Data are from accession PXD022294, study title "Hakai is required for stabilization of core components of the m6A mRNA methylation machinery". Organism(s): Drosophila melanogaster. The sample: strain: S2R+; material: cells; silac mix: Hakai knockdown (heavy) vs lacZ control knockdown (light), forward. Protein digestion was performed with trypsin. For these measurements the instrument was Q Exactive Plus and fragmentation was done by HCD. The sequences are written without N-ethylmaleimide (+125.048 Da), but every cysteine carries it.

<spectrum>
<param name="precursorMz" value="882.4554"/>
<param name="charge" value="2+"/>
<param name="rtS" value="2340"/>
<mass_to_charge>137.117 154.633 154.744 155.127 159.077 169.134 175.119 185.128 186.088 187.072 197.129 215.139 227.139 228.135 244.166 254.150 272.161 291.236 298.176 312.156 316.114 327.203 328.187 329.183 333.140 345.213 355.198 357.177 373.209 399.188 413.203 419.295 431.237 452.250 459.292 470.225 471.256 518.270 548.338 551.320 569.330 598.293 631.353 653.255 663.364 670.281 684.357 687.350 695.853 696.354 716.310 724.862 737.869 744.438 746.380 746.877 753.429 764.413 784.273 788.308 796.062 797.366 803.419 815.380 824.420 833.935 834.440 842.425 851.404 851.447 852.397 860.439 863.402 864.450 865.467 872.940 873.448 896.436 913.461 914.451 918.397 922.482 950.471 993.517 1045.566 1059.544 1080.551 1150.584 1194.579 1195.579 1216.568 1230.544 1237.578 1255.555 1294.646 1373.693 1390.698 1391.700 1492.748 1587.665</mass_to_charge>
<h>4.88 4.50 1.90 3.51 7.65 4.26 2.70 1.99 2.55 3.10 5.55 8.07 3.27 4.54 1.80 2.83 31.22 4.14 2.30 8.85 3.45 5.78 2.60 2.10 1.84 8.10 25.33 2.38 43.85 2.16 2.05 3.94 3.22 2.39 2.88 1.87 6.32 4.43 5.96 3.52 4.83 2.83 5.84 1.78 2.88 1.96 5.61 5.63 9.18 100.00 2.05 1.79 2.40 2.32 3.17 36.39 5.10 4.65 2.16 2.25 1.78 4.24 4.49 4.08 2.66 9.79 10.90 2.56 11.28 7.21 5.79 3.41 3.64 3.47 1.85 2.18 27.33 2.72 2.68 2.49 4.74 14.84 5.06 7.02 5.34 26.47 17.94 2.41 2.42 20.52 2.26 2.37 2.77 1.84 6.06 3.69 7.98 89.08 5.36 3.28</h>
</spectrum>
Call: TGLTPVDSAASTDEQK(+8.01)K(+8.01), 99%
Molecular formula: C60[13C]12H122N16[15N]4O30
Calculated monoisotopic mass: 1762.8920 Da
Mass error: +2.4 ppm
Source protein: GH11341p (Rpn5, Q9V3Z4)
Protein positions: 257-273
Protein's organism: Drosophila melanogaster
Ions assigned: y1 155.127; y2 291.236; y3 419.295; y4 548.338; y5 663.364; y6 764.413; y7 851.447; y8 922.482; y9 993.517; y10 1080.551; y11 1195.579; y11(2+) 598.293; y12 1294.646; y13 1391.700; y13(2+) 696.354; y14 1492.748; y14(2+) 746.877; y15(2+) 803.419; b2 159.077; b3 272.161; b4 373.209; b6 569.330; b7 684.357; b9 842.425; b10 913.461; b13 1216.568; y1-18 137.117; y13-18 1373.693; y13-18(2+) 687.350; y14-18(2+) 737.869; b3-18 254.150; b4-18 355.198; b5-18 452.250; b6-18 551.320; b9-18 824.420; a3 244.166; a4 345.213; parent-18(2+) 873.448; int(PV-28) 169.134; int(PV) 197.129; int(LT) 215.139; int(TPV) 298.176; int(PVD) 312.156; int(PVDS) 399.188; int(TPVD) 413.203; int(PVDSA) 470.225